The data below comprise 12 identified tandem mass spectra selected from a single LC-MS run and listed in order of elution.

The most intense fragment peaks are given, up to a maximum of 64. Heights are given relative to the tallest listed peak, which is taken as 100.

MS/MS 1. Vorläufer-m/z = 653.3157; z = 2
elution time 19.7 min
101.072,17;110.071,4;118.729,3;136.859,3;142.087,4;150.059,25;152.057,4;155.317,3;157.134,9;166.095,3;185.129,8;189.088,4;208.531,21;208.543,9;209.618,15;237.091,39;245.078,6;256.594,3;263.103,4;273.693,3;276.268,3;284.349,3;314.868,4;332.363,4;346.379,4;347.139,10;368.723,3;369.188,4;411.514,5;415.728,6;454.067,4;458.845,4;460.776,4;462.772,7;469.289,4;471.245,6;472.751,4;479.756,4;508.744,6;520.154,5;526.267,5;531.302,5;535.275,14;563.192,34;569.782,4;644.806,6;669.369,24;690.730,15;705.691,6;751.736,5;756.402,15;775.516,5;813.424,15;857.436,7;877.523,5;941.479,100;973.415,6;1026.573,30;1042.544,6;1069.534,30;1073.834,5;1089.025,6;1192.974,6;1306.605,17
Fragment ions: Imm-Q 101.072 | y1 150.059 | a2 157.134 | b2 185.129 | y2 237.091 | y3-18 347.139 | b4 469.289 | b9(2+) 471.245 | b10-18(2+) 526.267 | b10(2+) 535.275 | b11-18(2+) 569.782 | precursor-17(2+) 644.806 | b6 669.369 | b7 756.402 | b8 813.424 | b9 941.479 | b10 1069.534
Shortlist:
#1 IAQREASGQQSM | 0.99
Source protein: Arginine/serine-rich protein PNISR (PNISR, Q8TF01)

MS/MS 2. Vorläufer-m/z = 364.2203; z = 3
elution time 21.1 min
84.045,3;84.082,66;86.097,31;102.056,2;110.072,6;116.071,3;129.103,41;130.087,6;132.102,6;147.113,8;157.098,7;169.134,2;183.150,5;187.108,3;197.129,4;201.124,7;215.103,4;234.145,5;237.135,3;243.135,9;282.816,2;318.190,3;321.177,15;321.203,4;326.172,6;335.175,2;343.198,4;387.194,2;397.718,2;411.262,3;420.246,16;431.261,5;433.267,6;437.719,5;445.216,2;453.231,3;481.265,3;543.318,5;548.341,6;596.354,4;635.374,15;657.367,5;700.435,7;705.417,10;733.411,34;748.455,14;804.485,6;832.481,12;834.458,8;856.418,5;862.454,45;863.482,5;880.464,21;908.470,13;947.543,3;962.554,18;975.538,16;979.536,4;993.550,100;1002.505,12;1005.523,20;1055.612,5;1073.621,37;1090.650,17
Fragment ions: Imm-K-17 84.082 | Imm-L/I 86.097 | y1-18 129.103 | y1-17 130.087 | y1 147.113 | y2 234.145 | y6(2+) 318.190 | y3 321.177 | b3-17 326.172 | b3 343.198 | y4 420.246 | b5 543.318 | y5 548.341 | y6 635.374 | y7 748.455 | y8 863.482 | y9 962.554 | precursor 1090.650
Shortlist:
#1 KVDISKVSSK | 0.99
Source protein: Microtubule-associated protein 4 (MAP4, P27816)

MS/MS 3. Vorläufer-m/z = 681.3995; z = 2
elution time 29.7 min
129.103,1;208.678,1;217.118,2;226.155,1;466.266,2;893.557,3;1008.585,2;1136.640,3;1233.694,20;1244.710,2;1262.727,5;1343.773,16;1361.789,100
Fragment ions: b2 226.155 | y7 893.557 | y8 1008.585 | y9 1136.640 | y10 1233.694 | b10 1244.710 | precursor 1361.789
Shortlist:
#1 KPQDYKKRLSV | 0.99
Source protein: Catenin beta-1 (CTNNB1, P35222)

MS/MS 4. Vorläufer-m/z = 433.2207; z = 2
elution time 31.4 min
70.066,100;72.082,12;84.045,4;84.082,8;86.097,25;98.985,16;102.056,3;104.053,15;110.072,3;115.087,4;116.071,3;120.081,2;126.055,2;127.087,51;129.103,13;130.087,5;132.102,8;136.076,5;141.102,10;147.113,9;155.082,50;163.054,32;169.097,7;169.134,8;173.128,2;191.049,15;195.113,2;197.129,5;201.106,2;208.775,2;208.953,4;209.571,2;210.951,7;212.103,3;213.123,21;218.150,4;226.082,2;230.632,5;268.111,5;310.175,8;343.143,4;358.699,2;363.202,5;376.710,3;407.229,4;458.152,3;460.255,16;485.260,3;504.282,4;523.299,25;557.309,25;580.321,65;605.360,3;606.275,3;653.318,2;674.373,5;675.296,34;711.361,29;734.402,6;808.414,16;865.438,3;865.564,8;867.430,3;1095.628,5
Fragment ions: Imm-P 70.066 | Imm-M 104.053 | y1 116.071 | a2 127.087 | b2 155.082 | y2-18 195.113 | y2 213.123 | b3-18 268.111 | b4 343.143 | y5 523.299 | y6 580.321 | b7 653.318 | y7 711.361 | y8 808.414 | precursor 865.438
Shortlist:
#1 GPMGPRGPP | 0.99

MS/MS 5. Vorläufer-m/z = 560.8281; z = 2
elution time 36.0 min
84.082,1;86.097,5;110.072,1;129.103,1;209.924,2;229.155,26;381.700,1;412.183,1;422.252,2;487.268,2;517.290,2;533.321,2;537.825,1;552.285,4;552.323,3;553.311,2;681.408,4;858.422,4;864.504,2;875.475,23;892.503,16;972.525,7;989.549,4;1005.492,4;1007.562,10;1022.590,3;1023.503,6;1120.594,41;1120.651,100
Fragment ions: Imm-K-17 84.082 | Imm-L/I 86.097 | y2 229.155 | precursor-17(2+) 552.323 | b5 553.311 | b6 681.408 | a8 864.504 | b8-17 875.475 | b8 892.503 | b9-17 972.525 | b9 989.549 | y9 1007.562 | precursor 1120.651
Shortlist:
#1 LPRGEKPNPL | 0.99
Source protein: Platelet-activating factor acetylhydrolase IB subunit alpha2 (PAFAH1B2, P68402)

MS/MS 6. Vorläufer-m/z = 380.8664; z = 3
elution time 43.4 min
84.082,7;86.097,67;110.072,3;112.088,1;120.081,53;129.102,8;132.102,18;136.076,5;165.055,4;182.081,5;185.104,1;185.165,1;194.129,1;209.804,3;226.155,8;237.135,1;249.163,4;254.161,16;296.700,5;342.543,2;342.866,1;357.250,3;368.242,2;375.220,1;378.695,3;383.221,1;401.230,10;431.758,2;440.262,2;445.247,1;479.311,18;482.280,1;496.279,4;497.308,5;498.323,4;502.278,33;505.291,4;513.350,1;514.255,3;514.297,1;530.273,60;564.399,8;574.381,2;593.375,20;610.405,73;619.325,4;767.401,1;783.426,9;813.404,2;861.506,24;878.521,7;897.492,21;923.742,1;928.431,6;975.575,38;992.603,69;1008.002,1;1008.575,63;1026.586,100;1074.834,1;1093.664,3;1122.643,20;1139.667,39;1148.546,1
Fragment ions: Imm-L/I 86.097 | Imm-H 110.072 | Imm-R-17 112.088 | y1 132.102 | a2 185.165 | y4-17(2+) 237.135 | y6(2+) 378.695 | y9(2+) 514.255 | y5 619.325 | y7 813.404 | y8 928.431
Shortlist:
#1 IVDGHERAML | 0.90
Source protein: Histone acetyltransferase KAT5 (KAT5, Q92993)
Probable second peptide in the scan: FPREPRPKL (3+, m/z 380.56): y3 357.250 | b3 401.230 | y4 513.350 | b4 530.273 | y5 610.405 | b6 783.426 | y8 992.603 | b8 1008.575

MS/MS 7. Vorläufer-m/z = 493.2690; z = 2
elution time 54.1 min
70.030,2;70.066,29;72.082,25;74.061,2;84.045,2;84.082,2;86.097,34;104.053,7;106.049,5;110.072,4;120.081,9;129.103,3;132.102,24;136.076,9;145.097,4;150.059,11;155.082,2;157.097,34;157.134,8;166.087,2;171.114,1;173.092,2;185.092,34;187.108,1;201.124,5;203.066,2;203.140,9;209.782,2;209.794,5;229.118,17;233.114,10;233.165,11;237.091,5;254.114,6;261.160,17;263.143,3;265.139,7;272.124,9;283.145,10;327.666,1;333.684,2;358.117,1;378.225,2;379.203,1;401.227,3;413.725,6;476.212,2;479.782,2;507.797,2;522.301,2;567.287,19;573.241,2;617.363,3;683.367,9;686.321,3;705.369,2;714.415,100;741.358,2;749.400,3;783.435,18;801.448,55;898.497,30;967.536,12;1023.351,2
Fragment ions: Imm-P 70.066 | Imm-E-18 84.045 | Imm-L/I 86.097 | y1 132.102 | a2 157.097 | b2 185.092 | SL internal 201.124 | b3-18 254.114 | b3 272.124 | b6(2+) 327.666 | y7(2+) 401.227 | PSPER internal 567.287 | y5 617.363 | y6 714.415 | b7 741.358 | y7-18 783.435 | y7 801.448 | y8 898.497
Shortlist:
#1 SPSPERSLL | 0.99
Source protein: Tripartite motif-containing protein 14 (TRIM14, Q14142)

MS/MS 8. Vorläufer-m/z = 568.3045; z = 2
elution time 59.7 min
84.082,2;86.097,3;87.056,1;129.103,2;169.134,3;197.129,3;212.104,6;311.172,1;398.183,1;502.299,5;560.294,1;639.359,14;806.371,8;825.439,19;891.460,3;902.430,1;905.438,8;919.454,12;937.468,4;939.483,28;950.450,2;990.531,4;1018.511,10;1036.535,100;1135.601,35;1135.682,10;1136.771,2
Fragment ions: Imm-L/I 86.097 | Imm-N 87.056 | a2 169.134 | b2 197.129 | PN internal 212.104 | b3 311.172 | PNW internal 398.183 | y4 502.299 | y5 639.359 | PNWHRD internal 806.371 | y6 825.439 | b7 905.438 | y7 939.483 | y8 1036.535 | precursor 1135.601
Shortlist:
#1 VPNWHRDLV | 0.99
Source protein: GTP-binding nuclear protein Ran (RAN, P62826)

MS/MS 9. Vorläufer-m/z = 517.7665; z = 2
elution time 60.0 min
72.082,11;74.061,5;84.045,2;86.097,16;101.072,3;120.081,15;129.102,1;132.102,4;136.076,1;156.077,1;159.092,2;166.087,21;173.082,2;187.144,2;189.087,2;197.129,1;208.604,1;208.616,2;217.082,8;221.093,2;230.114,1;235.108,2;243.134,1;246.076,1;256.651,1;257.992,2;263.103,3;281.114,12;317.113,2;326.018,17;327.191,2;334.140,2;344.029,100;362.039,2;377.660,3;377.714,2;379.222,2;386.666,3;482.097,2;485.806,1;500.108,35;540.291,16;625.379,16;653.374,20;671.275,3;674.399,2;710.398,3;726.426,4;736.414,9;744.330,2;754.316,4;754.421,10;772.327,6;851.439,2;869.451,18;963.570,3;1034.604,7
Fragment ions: Imm-T 74.061 | Imm-Q-17 84.045 | Imm-L/I 86.097 | Imm-Q 101.072 | Imm-F 120.081 | y1 166.087 | y2-18 263.103 | y2 281.114 | b6(2+) 327.191 | b7(2+) 377.714 | b5 540.291 | a6 625.379 | b6 653.374 | a7 726.426 | b7-18 736.414 | b7 754.421 | b8-18 851.439 | b8 869.451
Shortlist:
#1 SPRQALTDF | 0.99
Source protein: Conserved oligomeric Golgi complex subunit 1 (COG1, Q8WTW3)

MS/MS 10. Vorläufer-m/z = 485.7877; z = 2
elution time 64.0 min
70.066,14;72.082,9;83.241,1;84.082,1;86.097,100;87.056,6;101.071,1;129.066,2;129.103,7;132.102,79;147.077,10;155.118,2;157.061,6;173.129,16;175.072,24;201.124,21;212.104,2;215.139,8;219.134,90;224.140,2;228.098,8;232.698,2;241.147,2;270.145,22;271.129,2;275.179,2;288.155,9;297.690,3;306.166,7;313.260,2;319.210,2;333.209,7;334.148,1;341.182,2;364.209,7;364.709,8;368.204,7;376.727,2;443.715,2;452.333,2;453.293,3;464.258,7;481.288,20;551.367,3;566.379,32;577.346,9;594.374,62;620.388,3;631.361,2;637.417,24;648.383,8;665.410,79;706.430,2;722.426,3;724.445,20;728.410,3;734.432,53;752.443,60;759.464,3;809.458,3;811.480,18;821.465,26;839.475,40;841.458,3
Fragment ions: Imm-P 70.066 | Imm-L/I 86.097 | a1 87.056 | y1 132.102 | SS-28 internal 147.077 | SS-18 internal 157.061 | SS internal 175.072 | y2-18 201.124 | b2 212.104 | y2 219.134 | b4(2+) 241.147 | y3-18 288.155 | b5(2+) 297.690 | y3 306.166 | b6(2+) 333.209 | b3 368.204 | b7(2+) 376.727 | a4 453.293 | b4-17 464.258 | b4 481.288 | PRLIA internal 551.367 | a5 566.379 | b5-17 577.346 | b5 594.374 | a6 637.417 | b6-17 648.383 | b6 665.410 | a7 724.445 | b7-18 734.432 | b7 752.443 | a8 811.480 | b8-18 821.465 | b8 839.475
Shortlist:
#1 NPRLIASSL | 0.99
Source protein: GTPase-activating protein and VPS9 domain-containing protein 1 (GAPVD1, Q14C86)

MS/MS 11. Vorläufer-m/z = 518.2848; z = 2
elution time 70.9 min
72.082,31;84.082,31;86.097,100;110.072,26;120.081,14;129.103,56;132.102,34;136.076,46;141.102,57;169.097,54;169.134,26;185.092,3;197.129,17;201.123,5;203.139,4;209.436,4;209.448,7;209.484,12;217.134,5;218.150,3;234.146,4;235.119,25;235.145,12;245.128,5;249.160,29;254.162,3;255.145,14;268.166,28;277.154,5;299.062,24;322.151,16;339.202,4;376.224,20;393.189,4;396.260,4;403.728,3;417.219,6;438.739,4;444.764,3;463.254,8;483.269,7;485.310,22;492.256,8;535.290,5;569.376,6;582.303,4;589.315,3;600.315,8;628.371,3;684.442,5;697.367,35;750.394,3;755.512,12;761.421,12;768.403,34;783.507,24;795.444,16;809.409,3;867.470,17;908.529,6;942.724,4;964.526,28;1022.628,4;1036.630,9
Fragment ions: Imm-V 72.082 | Imm-L/I 86.097 | Imm-H 110.072 | Imm-F 120.081 | y1 132.102 | a2 141.102 | b2 169.097 | PV-28 internal 169.134 | SP internal 185.092 | PV internal 197.129 | PF-28 internal 217.134 | PH internal 235.119 | PF internal 245.128 | b3 268.166 | PHS internal 322.151 | b4 339.202 | y3 376.224 | APHS internal 393.189 | y4 463.254 | y5-18 582.303 | y5 600.315 | y6 697.367 | y7-18 750.394 | y7 768.403 | y8 867.470 | y9 964.526
Shortlist:
#1 APVAPHSPFL | 0.99
Source protein: Endothelial PAS domain-containing protein 1 (EPAS1, Q99814)

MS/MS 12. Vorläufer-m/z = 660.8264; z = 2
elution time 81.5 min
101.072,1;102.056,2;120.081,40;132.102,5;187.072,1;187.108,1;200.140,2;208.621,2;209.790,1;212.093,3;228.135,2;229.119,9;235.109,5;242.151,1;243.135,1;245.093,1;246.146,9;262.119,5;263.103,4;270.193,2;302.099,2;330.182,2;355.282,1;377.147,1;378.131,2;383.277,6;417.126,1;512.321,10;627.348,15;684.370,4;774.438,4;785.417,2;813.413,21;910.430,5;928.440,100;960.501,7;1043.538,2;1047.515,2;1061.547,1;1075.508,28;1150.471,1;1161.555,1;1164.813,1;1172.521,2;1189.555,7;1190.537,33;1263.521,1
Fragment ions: Imm-E 102.056 | Imm-F 120.081 | y1 132.102 | GE internal 187.072 | y2-18 228.135 | y2-17 229.119 | DF-28 internal 235.109 | LE internal 243.135 | y2 246.146 | FN internal 262.119 | DF internal 263.103 | b2 270.193 | EDG internal 302.099 | a3 355.282 | DFN internal 377.147 | b3 383.277 | DGED internal 417.126 | b4 512.321 | b5 627.348 | b6 684.370 | a7 785.417 | b7 813.413 | b8-18 910.430 | b8 928.440 | a9 1047.515 | b9 1075.508 | a10 1161.555 | b10-17 1172.521 | b10 1189.555
Shortlist:
#1 RLLEDGEDFNL | 0.99
Source protein: Keratin, type I cytoskeletal 18 (KRT18, P05783)

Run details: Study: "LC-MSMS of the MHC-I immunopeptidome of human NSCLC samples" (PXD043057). The biological source of the sample is Homo sapiens. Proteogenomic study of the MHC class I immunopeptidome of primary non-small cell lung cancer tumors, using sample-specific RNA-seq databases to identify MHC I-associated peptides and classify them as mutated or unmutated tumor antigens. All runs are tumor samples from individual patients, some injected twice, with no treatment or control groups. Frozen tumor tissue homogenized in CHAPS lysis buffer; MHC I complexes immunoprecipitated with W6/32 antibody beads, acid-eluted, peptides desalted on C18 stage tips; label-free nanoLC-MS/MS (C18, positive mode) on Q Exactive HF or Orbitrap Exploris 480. The sample: material: lung tumor tissue; clinical group: non-small cell lung carcinoma; extract: MHC class I immunoprecipitation (W6/32), eluted peptides. Take into account that no protease digestion was applied to these peptides.